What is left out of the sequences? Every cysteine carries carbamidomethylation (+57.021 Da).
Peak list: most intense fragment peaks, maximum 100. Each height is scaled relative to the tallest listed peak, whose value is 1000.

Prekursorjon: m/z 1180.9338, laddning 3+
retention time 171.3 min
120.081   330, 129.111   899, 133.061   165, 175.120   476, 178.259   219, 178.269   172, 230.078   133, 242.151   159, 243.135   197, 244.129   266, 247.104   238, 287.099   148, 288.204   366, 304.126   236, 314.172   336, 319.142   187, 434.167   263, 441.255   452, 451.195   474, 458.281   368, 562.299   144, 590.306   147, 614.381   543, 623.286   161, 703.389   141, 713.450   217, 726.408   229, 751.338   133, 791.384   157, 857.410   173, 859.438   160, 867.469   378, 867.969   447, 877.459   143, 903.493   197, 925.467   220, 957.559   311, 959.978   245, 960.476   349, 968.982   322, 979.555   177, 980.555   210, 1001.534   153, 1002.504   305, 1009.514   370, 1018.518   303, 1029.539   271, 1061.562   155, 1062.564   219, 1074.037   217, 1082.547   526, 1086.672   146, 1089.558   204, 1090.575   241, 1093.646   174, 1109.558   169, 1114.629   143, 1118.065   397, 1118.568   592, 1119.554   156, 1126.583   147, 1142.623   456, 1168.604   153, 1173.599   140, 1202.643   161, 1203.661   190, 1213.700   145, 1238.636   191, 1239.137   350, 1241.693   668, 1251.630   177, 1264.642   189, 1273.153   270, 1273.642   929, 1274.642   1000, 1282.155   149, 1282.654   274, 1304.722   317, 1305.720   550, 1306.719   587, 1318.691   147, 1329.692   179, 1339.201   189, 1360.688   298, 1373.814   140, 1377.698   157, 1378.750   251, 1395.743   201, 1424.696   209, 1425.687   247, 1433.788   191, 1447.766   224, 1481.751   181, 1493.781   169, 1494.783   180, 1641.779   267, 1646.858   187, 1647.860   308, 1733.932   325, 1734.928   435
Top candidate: EIYRPAEAVIVHDNQNSVQAQLSLLQTAFGNN with an M+1 precursor (prob. 0.65) / EIYRPAEAVIVHDNQNSVQAQ[Deamidated]LSLLQTAFGNN (prob. 0.20)
The extra dalton could be deamidation or an isotope peak.
From protein: Hypothetical conserved protein (RHE_CH03505, Q2K4H5); Position in protein: 140-171; Species: Rhizobium etli
Peak labels, taking the likeliest candidate: y1 at 133.061, y2 at 247.104, y3 at 304.126, y4 at 451.195, y6 at 623.286, y7 at 751.338, b2 at 243.135, b4 at 562.299, b7 at 859.438, b9 at 1029.539, b10 at 1142.623, b11 at 1241.693, b12 at 1378.750, b13 at 1493.781, b16 2+ at 925.467, b17 2+ at 968.982, b18 2+ at 1018.518, b19 2+ at 1082.547, b20 2+ at 1118.065, b22 2+ at 1238.636, b23 2+ at 1282.155, y2-NH3 at 230.078, y3-NH3 at 287.099, y4-NH3 at 434.167, y9-NH3 at 960.476, b17-H2O 2+ at 959.978, b18-H2O 2+ at 1009.514, b19-NH3 2+ at 1074.037, b20-NH3 2+ at 1109.558, b23-H2O 2+ at 1273.153, b23-NH3 2+ at 1273.642, b24-H2O 2+ at 1329.692, a10 at 1114.629, a11 at 1213.700, internal FGN at 319.142, immonium F at 120.081, b20 2+ M+1 at 1118.568, b22 2+ M+1 at 1239.137, b23 2+ M+1 at 1282.654, b13 M+1 at 1494.783

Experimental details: Species of origin: Rhizobium etli CFN 42. Conditions of this sample: strain: CFN42; material: free-living cells; setting: free-living culture; time: 6 h growth; medium: minimal medium with ammonium chloride and succinate. Protein cleavage by trypsin. The fragmentation method was HCD, and the measurements were made on LTQ.